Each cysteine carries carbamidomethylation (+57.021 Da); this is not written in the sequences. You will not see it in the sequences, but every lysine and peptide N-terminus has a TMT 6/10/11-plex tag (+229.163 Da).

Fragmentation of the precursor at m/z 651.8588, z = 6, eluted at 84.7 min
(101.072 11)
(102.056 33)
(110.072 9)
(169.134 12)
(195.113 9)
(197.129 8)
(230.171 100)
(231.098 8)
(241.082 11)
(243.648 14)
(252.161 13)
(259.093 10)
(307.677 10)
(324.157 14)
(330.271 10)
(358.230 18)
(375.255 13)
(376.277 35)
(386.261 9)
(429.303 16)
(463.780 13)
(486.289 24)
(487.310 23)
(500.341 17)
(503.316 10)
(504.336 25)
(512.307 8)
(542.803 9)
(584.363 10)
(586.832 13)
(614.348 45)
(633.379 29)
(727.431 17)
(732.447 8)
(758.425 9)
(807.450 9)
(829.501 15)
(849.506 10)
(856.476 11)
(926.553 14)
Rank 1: QQQLEEEAAKPPEPEKPVS(ph)PPPVEQK
ID confidence: 0.99
PTMs: phosphorylation on S19
Theoretical neutral mass: 3905.0999 Da
Error: +2.4 ppm
Cleavages seen: 13 of 25
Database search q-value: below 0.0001
Taxon: Mus musculus
Observed mass: 3905.109 Da
Residues the ladder does not order: E6-K10, P11-S19
Peak assignments:
  101.072 imm(Q)
  102.056 imm(E)
  169.134 internal PV-CO
  195.113 internal PP
  197.129 internal PV
  230.171 tag ion
  231.098 internal EE-CO
  241.082 internal EE-H2O
  259.093 internal EE
  324.157 internal PPE
  358.230 b1
  376.277 y1
  429.303 internal AK
  463.780 y6²⁺
  486.289 b2
  487.310 y2-NH3
  500.341 internal AAK
  504.336 y2
  512.307 y7²⁺
  584.363 internal PEK
  614.348 b3
  633.379 y3
  727.431 b4
  732.447 y4
  807.450 b10²⁺
  829.501 y5
  856.476 b5
  926.553 y6

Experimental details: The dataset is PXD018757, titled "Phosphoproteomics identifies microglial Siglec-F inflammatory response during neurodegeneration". Species sampled: Mus musculus. Recorded for this sample: method: TMT labelled, phosphopeptide enrichment, LC-MS/MS. Digestion: trypsin. The method of fragmentation was HCD.